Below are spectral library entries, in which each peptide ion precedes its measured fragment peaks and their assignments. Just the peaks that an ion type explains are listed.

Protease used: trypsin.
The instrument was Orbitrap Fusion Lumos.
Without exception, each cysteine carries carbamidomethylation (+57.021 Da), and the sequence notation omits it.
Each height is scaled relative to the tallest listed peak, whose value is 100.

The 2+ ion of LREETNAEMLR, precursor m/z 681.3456
175.119 4 y1
253.165 3 b2-NH3
419.243 2 y3
834.419 2 y7
943.445 5 b8
963.457 2 y8
1074.485 3 b9
1092.497 5 y9
1159.577 2 a10
1187.571 2 b10
1231.565 3 y10-NH3
1361.680 100 parent
ID confidence: 99%

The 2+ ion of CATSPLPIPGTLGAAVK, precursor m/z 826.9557
129.101 3 y1-H2O
130.086 2 y1-NH3
133.043 9 a1
147.112 3 y1
183.149 14 internal PL-CO
185.091 2 internal SP
204.080 18 a2
211.144 11 internal PL
232.075 22 b2
238.117 3 internal PGT-H2O
246.181 3 y2
256.129 3 internal PGT
280.164 2 internal SPL-H2O
298.175 3 internal SPL
308.197 3 internal PLP
315.111 13 b3-H2O
317.218 2 y3
333.122 20 b3
369.212 4 internal IPGT
388.253 2 y4
402.142 12 b4-H2O
420.153 6 b4
445.275 6 y5
497.270 4 internal PGTLGA
499.195 3 b5-H2O
517.206 2 b5
558.361 4 y6
612.281 4 b6-H2O
716.430 2 y8
795.465 2 y9-H2O
813.482 100 y9
1023.617 64 y11
1136.705 4 y12
1233.754 28 y13
ID confidence: 99%

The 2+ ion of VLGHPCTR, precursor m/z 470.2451
110.071 19 imm H
112.086 3 imm R-NH3
158.092 4 y1-NH3
167.092 14 internal GH-CO
175.118 5 y1
185.165 19 a2
195.088 14 internal GH
213.159 4 b2
308.171 6 internal LGH
364.168 9 y6++
379.244 12 a4
407.243 4 b4
436.198 4 y3
516.225 7 y4-NH3
533.249 100 y4
670.310 19 y5
710.302 2 y6-NH3
727.328 52 y6
840.414 26 y7
ID confidence: 99%

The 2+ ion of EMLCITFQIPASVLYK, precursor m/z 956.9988
101.071 7 imm Q
120.080 3 imm F
129.102 3 y1-H2O
130.086 5 y1-NH3
133.043 15 imm C(cam)
136.076 4 imm Y
147.112 5 y1
215.138 3 internal IT
233.094 22 a2
238.118 7 internal PAS-H2O
242.150 3 internal QI
243.079 9 b2-H2O
246.126 17 internal LC-CO
249.122 4 internal TF
256.129 11 internal PAS
261.090 37 b2
274.121 24 internal LC
276.134 9 internal FQ
310.177 12 y2
355.195 23 internal PASV
356.164 8 b3-H2O
374.171 21 b3
377.181 15 internal TFQ
423.257 13 y3
468.279 27 internal PASVL
490.266 12 internal ITFQ
506.212 3 a4
516.191 6 b4-H2O
522.326 4 y4
534.206 8 b4
609.363 8 y5
631.342 4 internal PASVLY
777.449 100 y7
890.538 12 y8
1001.576 5 y9-NH3
1018.594 6 y9
1165.654 9 y10
1266.706 10 y11
ID confidence: 99%